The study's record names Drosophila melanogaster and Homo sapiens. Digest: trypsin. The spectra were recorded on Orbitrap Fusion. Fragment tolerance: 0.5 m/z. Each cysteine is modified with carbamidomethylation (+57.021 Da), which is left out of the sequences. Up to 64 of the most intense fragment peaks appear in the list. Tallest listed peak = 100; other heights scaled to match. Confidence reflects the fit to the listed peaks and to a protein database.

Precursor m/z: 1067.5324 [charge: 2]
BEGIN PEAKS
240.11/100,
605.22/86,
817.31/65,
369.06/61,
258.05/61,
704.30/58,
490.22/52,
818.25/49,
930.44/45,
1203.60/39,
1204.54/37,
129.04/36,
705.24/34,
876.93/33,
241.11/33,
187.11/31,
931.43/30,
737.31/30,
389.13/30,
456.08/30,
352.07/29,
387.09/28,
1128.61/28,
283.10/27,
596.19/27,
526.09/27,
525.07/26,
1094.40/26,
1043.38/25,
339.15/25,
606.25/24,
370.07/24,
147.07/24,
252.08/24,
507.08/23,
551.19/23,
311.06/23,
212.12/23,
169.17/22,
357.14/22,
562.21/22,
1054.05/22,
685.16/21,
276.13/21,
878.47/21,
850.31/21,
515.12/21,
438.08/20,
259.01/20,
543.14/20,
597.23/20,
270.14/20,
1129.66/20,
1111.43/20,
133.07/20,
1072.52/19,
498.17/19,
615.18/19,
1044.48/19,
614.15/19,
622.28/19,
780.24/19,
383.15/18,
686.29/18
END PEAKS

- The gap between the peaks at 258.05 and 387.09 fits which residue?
  Observed difference: 129.04. Matching residue: glutamate (E). Residue mass: 129.04.

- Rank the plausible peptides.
  EQESSAADLCLLLVDTLEK (99%)

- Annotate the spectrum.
  240.11 b2-H2O+ | 605.22 y5+ | 817.31 y7+ | 369.06 b3-H2O+ | 258.05 b2+ | 704.30 y6+ | 490.22 y4+ | 930.44 y8+ | 1203.60 y10+ | 129.04 y1-H2O+ | 705.24 y6+ isotope | 389.13 y3+ | 456.08 b4-H2O+ | 387.09 b3+ | 606.25 y5+ isotope | 147.07 y1+ | 685.16 b7-H2O+ | 276.13 y2+ | 543.14 b5-H2O+ | 615.18 b6-NH3+ | 614.15 b6-H2O+

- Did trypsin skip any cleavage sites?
  No site was missed.

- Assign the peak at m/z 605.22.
  m/z 605.22 corresponds to y5+, i.e. the last 5 residues (DTLEK), charge 1+.